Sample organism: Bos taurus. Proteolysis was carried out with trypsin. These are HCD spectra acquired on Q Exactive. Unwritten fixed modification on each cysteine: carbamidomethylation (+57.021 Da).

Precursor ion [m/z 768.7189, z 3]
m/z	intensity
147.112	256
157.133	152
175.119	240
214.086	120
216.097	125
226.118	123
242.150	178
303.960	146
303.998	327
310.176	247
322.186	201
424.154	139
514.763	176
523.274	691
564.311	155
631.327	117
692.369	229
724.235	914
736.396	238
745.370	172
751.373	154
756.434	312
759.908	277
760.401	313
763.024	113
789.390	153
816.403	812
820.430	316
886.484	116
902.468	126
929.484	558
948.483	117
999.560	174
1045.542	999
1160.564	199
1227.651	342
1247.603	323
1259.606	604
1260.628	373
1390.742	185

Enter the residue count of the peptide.
Number of residues: 19.

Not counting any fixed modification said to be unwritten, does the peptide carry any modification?
No reportable modification.

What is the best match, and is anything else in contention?
IRENMTALQSDPQQQELFR
Match confidence: 99%

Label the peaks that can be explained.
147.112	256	n/a
157.133	152	n/a
175.119	240	y1
214.086	120	n/a
216.097	125	int. QS
226.118	123	int. PQ
242.150	178	int. LQ
303.960	146	n/a
303.998	327	n/a
310.176	247	n/a
322.186	201	y2
424.154	139	n/a
514.763	176	y8-NH3^2+
523.274	691	y8^2+
564.311	155	y4
631.327	117	n/a
692.369	229	y5
724.235	914	n/a
736.396	238	n/a
745.370	172	b6
751.373	154	n/a
756.434	312	n/a
759.908	277	n/a
760.401	313	n/a
763.024	113	n/a
789.390	153	n/a
816.403	812	b7
820.430	316	y6
886.484	116	n/a
902.468	126	n/a
929.484	558	b8
948.483	117	y7
999.560	174	n/a
1045.542	999	y8
1160.564	199	y9
1227.651	342	n/a
1247.603	323	y10
1259.606	604	b11
1260.628	373	n/a
1390.742	185	n/a

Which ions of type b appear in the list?
b6, b7, b8 and b11.

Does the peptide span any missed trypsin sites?
Yes: after R2 (1 in all).

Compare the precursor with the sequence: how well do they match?
Calculation gives m/z 768.7182, hence an error of +0.9 ppm.

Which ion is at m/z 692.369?
m/z 692.369 represents y5, namely the last 5 residues (QELFR), charge 1+.